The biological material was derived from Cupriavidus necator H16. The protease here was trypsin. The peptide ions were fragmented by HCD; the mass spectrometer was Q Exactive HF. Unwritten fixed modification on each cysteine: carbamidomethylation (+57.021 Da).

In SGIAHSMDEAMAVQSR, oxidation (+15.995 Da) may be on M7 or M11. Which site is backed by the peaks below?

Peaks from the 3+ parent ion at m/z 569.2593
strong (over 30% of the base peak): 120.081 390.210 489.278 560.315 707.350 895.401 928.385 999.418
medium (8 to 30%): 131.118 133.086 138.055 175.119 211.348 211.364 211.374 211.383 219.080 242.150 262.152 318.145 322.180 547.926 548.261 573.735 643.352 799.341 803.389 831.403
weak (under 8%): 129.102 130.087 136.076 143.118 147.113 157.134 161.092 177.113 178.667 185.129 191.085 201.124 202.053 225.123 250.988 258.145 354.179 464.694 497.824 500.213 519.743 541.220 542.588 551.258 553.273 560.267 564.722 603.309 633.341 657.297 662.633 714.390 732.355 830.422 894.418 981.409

The site of modification is M11; the peptide is SGIAHSMDEAM(ox)AVQSR. On the basis of y_6 at 707.350, b_9 at 928.385 and b_10 at 999.418, the site that fits is M11, not M7.

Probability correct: 99%
Peak labels: [(175.119, "y_1 +R"), (262.152, "y_2 +S"), (390.210, "y_3 +Q"), (489.278, "y_4 +V"), (560.315, "y_5 +A"), (707.350, "y_6 +M(ox)"), (354.179, "y_6++"), (258.145, "b_3 +SGI"), (553.273, "b_6 +AHS"), (799.341, "b_8 +MD"), (928.385, "b_9 +E"), (464.694, "b_9++"), (999.418, "b_10 +A"), (500.213, "b_10++"), (573.735, "b_11++ +M(ox)"), (643.352, "y_6-CH4SO"), (322.180, "y_6-CH4SO++"), (714.390, "y_7-CH4SO"), (981.409, "b_10-H2O"), (564.722, "b_11-H2O++"), (547.926, "precursor-CH4SO+++"), (157.134, "internal IA-CO"), (185.129, "internal IA"), (191.085, "internal SM-CO"), (219.080, "internal SM"), (242.150, "internal GIA"), (548.261, "precursor-CH4SO+++ 13C")]